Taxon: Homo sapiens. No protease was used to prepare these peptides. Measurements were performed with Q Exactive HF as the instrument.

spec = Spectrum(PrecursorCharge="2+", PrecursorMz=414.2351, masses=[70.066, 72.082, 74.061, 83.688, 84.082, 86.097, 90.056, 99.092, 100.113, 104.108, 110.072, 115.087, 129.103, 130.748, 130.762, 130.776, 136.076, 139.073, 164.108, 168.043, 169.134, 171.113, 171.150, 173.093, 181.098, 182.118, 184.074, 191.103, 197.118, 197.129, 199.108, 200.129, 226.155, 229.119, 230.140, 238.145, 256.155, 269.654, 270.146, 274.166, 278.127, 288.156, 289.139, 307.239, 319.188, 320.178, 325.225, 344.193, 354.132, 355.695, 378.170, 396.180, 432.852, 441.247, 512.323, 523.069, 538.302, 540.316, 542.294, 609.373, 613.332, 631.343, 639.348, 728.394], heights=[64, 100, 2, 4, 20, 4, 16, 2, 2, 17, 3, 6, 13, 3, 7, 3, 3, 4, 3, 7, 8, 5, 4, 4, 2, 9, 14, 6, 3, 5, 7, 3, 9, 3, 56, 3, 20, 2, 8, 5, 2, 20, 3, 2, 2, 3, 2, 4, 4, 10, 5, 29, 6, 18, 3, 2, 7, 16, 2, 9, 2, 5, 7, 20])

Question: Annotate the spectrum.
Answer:
90.056 y1+ +A
191.103 y2+ +T
288.156 y3+ +P
631.343 y7+
728.394 y8+ +P
197.129 b2+ +VP
325.225 b3+ +K
540.316 b6+ +SGA
319.188 b7++ +P
173.093 y2-H2O+
270.146 y3-H2O+
613.332 y7-H2O+
355.695 y8-H2O++
169.134 a2+
512.323 a6+
171.113 PT-CO internal
181.098 PT-H2O internal
199.108 PT internal
226.155 PK internal
344.193 KSGA internal
441.247 PKSGA internal
538.302 PKSGAP internal
70.066 immonium P
72.082 immonium V
74.061 immonium T
84.082 immonium K-NH3

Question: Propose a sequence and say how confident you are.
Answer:
1. VPKSGAPTA: secure, 99%

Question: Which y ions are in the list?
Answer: y1, y2, y3, y7 and y8.